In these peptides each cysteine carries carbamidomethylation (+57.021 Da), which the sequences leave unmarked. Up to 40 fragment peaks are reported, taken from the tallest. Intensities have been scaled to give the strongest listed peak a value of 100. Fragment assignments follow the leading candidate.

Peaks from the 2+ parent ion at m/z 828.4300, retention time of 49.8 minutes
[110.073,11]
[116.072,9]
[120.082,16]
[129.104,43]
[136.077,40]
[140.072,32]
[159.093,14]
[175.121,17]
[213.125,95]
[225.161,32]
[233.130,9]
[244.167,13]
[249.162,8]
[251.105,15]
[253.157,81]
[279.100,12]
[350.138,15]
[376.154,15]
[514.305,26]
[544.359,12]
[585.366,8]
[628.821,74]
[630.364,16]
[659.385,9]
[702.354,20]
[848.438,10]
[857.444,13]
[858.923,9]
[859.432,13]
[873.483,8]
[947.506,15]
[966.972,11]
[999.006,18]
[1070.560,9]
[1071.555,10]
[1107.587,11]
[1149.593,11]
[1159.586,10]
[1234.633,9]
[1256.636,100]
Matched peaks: 175.12 is y1 +R | 544.36 is y4 +QLK | 659.39 is y5 +D | 873.48 is y7 +VD | 1159.59 is y10 +GND | 1256.64 is y11 +P | 628.82 is y11++ | 702.35 is y12++ +F | 140.07 is b1 +[Acetyl]-P | 253.16 is b2 +L | 225.16 is a2 | 120.08 is F immonium
First choice: [Acetyl]-PLFPGNDVDDQLKR - 99%
Modified residues: acetylation on the N-terminus | Molecular formula: C73H114N20O24 | Calculated monoisotopic mass: 1654.8315 Da | Share of listed intensity explained: 46% | Bond coverage: 8 of 13 | Protein: Cyclin-dependent kinase 5 (CDK5, Q00535) | Position in protein: 201-214 | Organism: Homo sapiens

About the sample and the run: The analysed material came from Homo sapiens. Digestion protease: trypsin. Fragmentation: HCD.